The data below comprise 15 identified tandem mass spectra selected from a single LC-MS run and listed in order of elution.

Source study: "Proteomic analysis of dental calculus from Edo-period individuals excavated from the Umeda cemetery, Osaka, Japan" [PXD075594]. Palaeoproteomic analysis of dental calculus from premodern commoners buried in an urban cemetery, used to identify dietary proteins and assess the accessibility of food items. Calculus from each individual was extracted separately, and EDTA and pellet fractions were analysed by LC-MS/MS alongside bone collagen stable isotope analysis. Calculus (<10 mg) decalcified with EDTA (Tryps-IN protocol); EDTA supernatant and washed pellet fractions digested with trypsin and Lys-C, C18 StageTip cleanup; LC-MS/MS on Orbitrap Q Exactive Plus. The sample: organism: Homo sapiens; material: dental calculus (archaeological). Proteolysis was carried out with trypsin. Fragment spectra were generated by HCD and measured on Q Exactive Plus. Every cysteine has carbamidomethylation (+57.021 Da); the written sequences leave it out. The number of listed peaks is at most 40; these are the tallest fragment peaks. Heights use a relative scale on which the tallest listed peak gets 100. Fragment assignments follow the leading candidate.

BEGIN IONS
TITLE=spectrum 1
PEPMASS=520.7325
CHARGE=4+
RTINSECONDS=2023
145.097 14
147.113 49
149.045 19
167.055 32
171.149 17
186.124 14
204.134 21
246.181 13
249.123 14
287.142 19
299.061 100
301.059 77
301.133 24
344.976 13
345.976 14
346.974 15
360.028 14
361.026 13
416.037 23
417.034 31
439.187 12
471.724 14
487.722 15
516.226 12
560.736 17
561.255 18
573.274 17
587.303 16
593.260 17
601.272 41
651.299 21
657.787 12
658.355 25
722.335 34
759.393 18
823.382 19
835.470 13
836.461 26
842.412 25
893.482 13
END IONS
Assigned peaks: y1 147.113, y2 246.181, b7++ 439.187, y8-H2O++ 471.724, p-H2O++++ 516.226, b10++ 560.736, a5 573.274, y5-CH4SO 587.303, y11-H2O++ 593.260, b5 601.272, y5 651.299, y12-H2O++ 657.787, y6 722.335, y7 823.382
Assignment: DGKYHFEGGEHTAEEM[Oxidation]VK
Estimated probability: 90%
Modified residues: oxidation on M16 | Chemical formula: C89H130N24O32S | Calculated mass: 2078.9004 Da | Mass error: +0.3 ppm | Observed mass: 2078.901 Da

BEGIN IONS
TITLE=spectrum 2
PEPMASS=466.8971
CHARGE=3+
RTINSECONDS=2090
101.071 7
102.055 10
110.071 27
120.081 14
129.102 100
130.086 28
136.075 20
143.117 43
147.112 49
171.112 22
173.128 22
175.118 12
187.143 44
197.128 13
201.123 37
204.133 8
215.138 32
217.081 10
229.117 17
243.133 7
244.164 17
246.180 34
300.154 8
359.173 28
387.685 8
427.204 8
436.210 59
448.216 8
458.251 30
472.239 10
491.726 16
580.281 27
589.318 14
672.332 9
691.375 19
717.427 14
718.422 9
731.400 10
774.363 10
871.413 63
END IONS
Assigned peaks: immonium E 102.055, immonium H 110.071, immonium Y 136.075, a2 143.117, b2 171.112, y1 175.118, int. ADL 300.154, y6++ 359.173, y7++ 387.685, y8++ 436.210, y9-H2O++ 491.726, y5 580.281, y7 774.363, y8 871.413
Assignment: VADLEPGHGYNAR
Estimated probability: 99%
Modified residues: none | Chemical formula: C60H91N19O20 | Calculated mass: 1397.6688 Da | Mass error: +0.5 ppm | Observed mass: 1397.669 Da

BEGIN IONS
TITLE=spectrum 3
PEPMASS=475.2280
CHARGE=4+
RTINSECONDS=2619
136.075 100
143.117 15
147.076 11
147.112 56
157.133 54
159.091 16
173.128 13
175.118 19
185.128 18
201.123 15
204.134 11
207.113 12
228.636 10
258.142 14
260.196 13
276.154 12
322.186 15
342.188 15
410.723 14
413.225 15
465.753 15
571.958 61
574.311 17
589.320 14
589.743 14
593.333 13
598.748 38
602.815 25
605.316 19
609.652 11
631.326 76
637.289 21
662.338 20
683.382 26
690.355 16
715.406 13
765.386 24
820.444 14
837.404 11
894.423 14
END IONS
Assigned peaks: y1 147.112, b4++ 207.113, y2 260.196, b3 342.188, b4 413.225, y5 589.320, b11-H2O++ 589.743, b11++ 598.748
Assignment: GRQAAEDHSEDIEEALK
Estimated probability: 90%
Modified residues: none | Chemical formula: C77H124N24O32 | Calculated mass: 1896.8813 Da | Mass error: +0.8 ppm | Observed mass: 1896.883 Da

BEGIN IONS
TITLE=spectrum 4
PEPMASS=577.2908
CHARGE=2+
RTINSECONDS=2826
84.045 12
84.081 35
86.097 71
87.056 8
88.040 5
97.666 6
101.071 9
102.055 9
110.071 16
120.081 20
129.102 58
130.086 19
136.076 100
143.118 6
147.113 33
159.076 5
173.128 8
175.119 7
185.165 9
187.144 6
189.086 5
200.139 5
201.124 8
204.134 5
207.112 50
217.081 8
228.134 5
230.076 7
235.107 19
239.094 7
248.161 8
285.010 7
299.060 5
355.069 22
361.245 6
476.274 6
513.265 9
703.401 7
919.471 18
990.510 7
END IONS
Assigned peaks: immonium E-H2O 84.045, immonium K-NH3 84.081, immonium L/I 86.097, immonium N 87.056, immonium D 88.040, immonium E 102.055, y1-H2O 129.102, y1-NH3 130.086, immonium Y 136.076, y1 147.113, int. AS 159.076, int. SE-CO 189.086, int. NI-CO 200.139, a2 207.112, int. SE 217.081, int. NI 228.134, b2 235.107, y2 248.161, y3 361.245, y4 476.274, y6 703.401, y8 919.471, y9 990.510
Assignment: YASENIDLTK
Estimated probability: 99%
Modified residues: none | Chemical formula: C50H80N12O19 | Calculated mass: 1152.5663 Da | Mass error: +0.7 ppm | Observed mass: 1152.567 Da

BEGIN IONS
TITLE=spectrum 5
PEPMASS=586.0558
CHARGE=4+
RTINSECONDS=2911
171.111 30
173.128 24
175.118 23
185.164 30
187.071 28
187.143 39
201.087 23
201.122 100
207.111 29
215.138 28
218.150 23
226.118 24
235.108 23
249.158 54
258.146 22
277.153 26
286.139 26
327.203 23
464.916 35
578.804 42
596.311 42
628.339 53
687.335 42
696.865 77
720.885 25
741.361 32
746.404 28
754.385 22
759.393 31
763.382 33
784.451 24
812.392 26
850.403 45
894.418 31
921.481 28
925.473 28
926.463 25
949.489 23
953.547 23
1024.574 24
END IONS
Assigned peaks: y13+++ 464.916, y11++ 578.804, y12++ 628.339, b7 687.335, y13++ 696.865, y14++ 746.404, y7 759.393, b8 850.403
Assignment: RATEAASYVHVSGRPVDRSVPS
Estimated probability: 90%
Modified residues: none | Chemical formula: C99H161N33O33 | Calculated mass: 2340.1935 Da | Mass error: +0.3 ppm | Observed mass: 2340.194 Da

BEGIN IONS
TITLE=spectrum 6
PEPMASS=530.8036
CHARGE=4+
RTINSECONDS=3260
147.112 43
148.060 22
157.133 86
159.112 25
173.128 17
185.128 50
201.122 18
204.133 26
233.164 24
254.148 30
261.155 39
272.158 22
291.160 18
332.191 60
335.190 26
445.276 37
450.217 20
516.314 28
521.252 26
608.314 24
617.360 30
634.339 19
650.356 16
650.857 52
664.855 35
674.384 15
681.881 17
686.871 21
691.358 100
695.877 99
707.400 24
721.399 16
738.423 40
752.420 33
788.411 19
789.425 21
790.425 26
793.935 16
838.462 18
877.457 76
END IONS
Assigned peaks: y1 147.112, a2 159.112, y2 204.133, int. GLT-H2O 254.148, y3 261.155, int. GLT 272.158, y4 332.191, y5 445.276, y6 516.314, y7 617.360, y20+++ 674.384, b13-H2O++ 686.871, b13++ 695.877, p+++ 707.400, b14++ 752.420, b15-H2O++ 793.935, b16++ 838.462
Assignment: VSREHTVTRVAPGLTAIAGGK
Estimated probability: 90%
Modified residues: none | Chemical formula: C91H158N30O28 | Calculated mass: 2119.1862 Da | Mass error: -0.4 ppm | Observed mass: 2119.185 Da

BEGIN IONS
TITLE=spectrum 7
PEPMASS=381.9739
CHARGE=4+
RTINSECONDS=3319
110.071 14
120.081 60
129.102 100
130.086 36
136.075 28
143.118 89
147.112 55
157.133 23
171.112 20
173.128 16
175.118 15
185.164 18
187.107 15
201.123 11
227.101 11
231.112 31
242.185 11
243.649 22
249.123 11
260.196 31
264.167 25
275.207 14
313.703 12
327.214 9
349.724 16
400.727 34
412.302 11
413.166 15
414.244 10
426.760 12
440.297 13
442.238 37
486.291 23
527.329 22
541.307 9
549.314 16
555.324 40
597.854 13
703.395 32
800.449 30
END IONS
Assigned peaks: y1-H2O 129.102, y1-NH3 130.086, a2 143.118, y1 147.112, b2 171.112, y2 275.207, int. VRA 327.214, y7++ 400.727, int. PGEE 413.166, int. VRAI 440.297, int. DVRA 442.238, b5 541.307, y6 703.395, y7 800.449
Assignment: AVDVRAIPGEELKK
Estimated probability: 90%
Modified residues: none | Chemical formula: C67H117N19O21 | Calculated mass: 1523.8671 Da | Mass error: -0.4 ppm | Observed mass: 1523.866 Da

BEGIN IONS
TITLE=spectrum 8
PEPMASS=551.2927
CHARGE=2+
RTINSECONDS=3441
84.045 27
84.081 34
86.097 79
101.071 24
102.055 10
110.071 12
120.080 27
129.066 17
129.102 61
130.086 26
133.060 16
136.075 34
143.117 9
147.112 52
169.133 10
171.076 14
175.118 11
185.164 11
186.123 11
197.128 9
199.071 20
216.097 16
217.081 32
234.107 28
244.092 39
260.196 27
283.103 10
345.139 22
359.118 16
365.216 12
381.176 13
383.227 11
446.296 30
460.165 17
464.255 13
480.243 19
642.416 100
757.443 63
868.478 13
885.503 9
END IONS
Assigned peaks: immonium Q-NH3 84.045, immonium K-NH3 84.081, immonium L/I 86.097, immonium Q 101.071, y1-H2O 129.102, y1-NH3 130.086, y1 147.112, int. PV-CO 169.133, int. PV 197.128, b2-H2O 199.071, int. DQ-CO 216.097, b2 217.081, int. DQ 244.092, y2 260.196, b3 345.139, int. DQD 359.118, int. PVSV 383.227, y4 446.296, b4 460.165, y6 642.416, y7 757.443, y8-NH3 868.478, y8 885.503
Assignment: TDQDPVSVLK
Estimated probability: 99%
Modified residues: none | Chemical formula: C47H80N12O18 | Calculated mass: 1100.5714 Da | Mass error: -0.5 ppm | Observed mass: 1100.571 Da

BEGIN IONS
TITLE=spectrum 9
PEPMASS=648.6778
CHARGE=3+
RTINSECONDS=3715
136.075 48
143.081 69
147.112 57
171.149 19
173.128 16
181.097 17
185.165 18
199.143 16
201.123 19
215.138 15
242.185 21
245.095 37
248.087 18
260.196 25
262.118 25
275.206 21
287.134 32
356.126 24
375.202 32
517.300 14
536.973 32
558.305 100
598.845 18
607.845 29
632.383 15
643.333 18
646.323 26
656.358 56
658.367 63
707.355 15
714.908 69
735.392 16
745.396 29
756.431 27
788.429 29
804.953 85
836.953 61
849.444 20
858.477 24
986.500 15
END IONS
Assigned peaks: b2 143.081, y1 147.112, y2-H2O 242.185, y2 260.196, y4 517.300, y14+++ 558.305, y10-H2O++ 598.845, y10++ 607.845, y11++ 658.367, y12++ 714.908, y13-CH4SO++ 756.431, y13++ 788.429, y14-CH4SO++ 804.953, y14++ 836.953
Assignment: AAEPM[Oxidation]ITSQRQVVEQLK
Estimated probability: 99%
Modified residues: oxidation on M5 | Chemical formula: C82H142N24O28S | Calculated mass: 1943.0146 Da | Mass error: -1.6 ppm | Observed mass: 1943.012 Da

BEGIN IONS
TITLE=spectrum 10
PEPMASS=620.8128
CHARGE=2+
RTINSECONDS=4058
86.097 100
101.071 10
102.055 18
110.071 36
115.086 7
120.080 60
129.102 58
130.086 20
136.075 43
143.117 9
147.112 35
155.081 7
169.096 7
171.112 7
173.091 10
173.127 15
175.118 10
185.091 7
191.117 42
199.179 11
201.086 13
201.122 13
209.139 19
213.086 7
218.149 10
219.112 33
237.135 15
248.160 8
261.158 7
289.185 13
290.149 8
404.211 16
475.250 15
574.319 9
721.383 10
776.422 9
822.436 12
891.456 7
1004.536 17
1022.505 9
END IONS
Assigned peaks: immonium E 102.055, immonium F 120.080, y1-H2O 129.102, y1-NH3 130.086, int. VA-CO 143.117, y1 147.112, int. VA 171.112, int. AE-CO 173.091, a2 191.117, int. AE 201.086, y2-NH3 201.122, y2 218.149, b2 219.112, y3 289.185, b3 290.149, y4 404.211, y5 475.250, y6 574.319, y7 721.383, y8 822.436, y10 1022.505
Assignment: AFAETFVADAAK
Estimated probability: 99%
Modified residues: none | Chemical formula: C57H85N13O18 | Calculated mass: 1239.6136 Da | Mass error: -2.0 ppm | Observed mass: 1239.611 Da

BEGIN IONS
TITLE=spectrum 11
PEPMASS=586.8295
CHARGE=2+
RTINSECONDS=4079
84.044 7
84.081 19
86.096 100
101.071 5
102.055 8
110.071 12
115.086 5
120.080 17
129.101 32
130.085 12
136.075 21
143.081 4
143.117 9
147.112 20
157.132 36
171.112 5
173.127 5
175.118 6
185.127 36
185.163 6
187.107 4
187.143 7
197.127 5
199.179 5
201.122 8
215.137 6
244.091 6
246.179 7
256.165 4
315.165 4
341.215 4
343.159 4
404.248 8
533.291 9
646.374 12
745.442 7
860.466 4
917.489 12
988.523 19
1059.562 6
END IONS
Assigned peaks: immonium E-H2O 84.044, immonium K-NH3 84.081, immonium L/I 86.096, immonium E 102.055, int. AA-CO 115.086, y1-H2O 129.101, y1-NH3 130.085, int. AA 143.081, y1 147.112, a2 157.132, int. TV-CO 173.127, b2 185.127, int. TV 201.122, int. AGD 244.091, y2 246.179, b3 256.165, int. AGDV 343.159, y4 404.248, y5 533.291, y6 646.374, y7 745.442, y8 860.466, y9 917.489, y10 988.523, y11 1059.562
Assignment: LAAGDVIEGTVK
Estimated probability: 99%
Modified residues: none | Chemical formula: C51H89N13O18 | Calculated mass: 1171.6449 Da | Mass error: -0.3 ppm | Observed mass: 1171.644 Da

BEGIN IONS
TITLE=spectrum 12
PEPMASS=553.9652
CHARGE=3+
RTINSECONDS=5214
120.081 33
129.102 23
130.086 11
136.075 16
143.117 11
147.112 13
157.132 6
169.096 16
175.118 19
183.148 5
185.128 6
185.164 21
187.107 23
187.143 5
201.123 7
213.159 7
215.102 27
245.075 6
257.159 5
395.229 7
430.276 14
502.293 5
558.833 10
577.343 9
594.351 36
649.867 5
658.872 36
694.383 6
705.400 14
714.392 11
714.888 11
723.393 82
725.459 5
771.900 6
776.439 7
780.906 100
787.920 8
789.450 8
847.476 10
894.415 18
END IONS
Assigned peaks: immonium F 120.081, int. AL-CO 157.132, y1 175.118, int. AL 185.128, a2 187.107, b2 215.102, int. DE 245.075, y2-NH3 257.159, y4 430.276, y10++ 502.293, y11++ 558.833, y5 577.343, y12++ 594.351, y13-H2O++ 649.867, y13++ 658.872, y7 705.400, y14-H2O++ 714.392, y14-H2O++ M+1 714.888, y14++ 723.393, y15-H2O++ 771.900, y8 776.439, y15++ 780.906, y9 847.476
Assignment: VDEEALRAAGAFGVVR
Estimated probability: 99%
Modified residues: none | Chemical formula: C72H118N22O23 | Calculated mass: 1658.8740 Da | Mass error: -0.1 ppm | Observed mass: 1658.874 Da

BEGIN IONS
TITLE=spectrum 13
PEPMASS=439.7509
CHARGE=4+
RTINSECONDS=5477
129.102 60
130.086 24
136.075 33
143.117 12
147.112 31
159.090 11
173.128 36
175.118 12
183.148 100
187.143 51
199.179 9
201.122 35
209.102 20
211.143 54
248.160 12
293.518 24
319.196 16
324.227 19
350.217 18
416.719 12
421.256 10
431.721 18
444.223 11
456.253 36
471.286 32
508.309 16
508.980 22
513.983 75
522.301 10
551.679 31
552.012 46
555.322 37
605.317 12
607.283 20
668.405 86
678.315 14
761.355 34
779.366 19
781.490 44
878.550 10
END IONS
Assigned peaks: y1-H2O 129.102, y1-NH3 130.086, immonium Y 136.075, y1 147.112, immonium W 159.090, y2 248.160, y8+++ 293.518, y3 319.196, int. PLL 324.227, int. LVH 350.217, int. LVHA 421.256, b3 444.223, y4 456.253, y5 555.322, b4 607.283, y6 668.405, b5 678.315, b6-H2O 761.355, b6 779.366, y7 781.490, y8 878.550
Assignment: KWEYATVPLLVHATK
Estimated probability: 99%
Modified residues: none | Chemical formula: C84H130N20O21 | Calculated mass: 1754.9719 Da | Mass error: +1.5 ppm | Observed mass: 1754.974 Da

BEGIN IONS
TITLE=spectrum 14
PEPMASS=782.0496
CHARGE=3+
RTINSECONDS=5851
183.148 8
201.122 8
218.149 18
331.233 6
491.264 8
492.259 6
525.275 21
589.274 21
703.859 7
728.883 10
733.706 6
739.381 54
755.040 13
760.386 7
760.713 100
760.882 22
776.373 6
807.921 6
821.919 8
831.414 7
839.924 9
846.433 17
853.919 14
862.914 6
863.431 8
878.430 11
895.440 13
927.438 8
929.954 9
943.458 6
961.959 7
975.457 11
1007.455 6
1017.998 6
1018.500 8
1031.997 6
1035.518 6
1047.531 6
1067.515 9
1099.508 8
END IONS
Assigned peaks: y2-NH3 201.122, y2 218.149, y3 331.233, y4 491.264, b5-CH4SO 525.275, b5 589.274, b13++ 703.859, p-CH4SO+++ 760.713, b14++ 760.882, p-NH3+++ 776.373, y15-CH4SO++ 846.433, b15++ 853.919, y15++ 878.430, b16++ 927.438, b17++ 1007.455, b19++ 1099.508
Assignment: RLGM[Oxidation]DGYRGISLANWM[Oxidation]CLAK
Estimated probability: 90%
Modified residues: oxidation on M4 and oxidation on M16 | Chemical formula: C100H162N30O29S3 | Calculated mass: 2343.1286 Da | Mass error: -0.7 ppm | Observed mass: 2343.127 Da

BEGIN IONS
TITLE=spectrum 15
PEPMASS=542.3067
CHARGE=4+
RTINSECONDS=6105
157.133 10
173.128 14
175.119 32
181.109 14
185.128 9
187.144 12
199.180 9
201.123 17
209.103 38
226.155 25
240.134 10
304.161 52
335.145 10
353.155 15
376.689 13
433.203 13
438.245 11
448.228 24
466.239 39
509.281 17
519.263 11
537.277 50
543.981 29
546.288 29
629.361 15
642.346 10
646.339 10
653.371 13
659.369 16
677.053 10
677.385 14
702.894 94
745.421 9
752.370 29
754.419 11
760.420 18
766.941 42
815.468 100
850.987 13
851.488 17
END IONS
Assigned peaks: int. LA-CO 157.133, int. SL-CO 173.128, y1 175.119, a2 181.109, int. LA 185.128, int. SL 201.123, b2 209.103, int. PK 226.155, y2 304.161, b4-H2O 335.145, b4 353.155, y3 433.203, a5 438.245, b5-H2O 448.228, b5 466.239, a6 509.281, b6-H2O 519.263, b6 537.277, y13+++ 543.981, y4 546.288, y10++ 629.361, y5-NH3 642.346, y17+++ 653.371, y5 659.369, y18+++ 677.053, y18+++ M+1 677.385, y11++ 702.894, b14-H2O++ 745.421, b14++ 754.419, y6 760.420, y12++ 766.941, y13++ 815.468, y14++ 850.987, y14++ M+1 851.488
Assignment: HAGSLAPKFERVLTILEER
Estimated probability: 99%
Modified residues: none | Chemical formula: C97H160N28O28 | Calculated mass: 2165.1957 Da | Mass error: +0.9 ppm | Observed mass: 2165.198 Da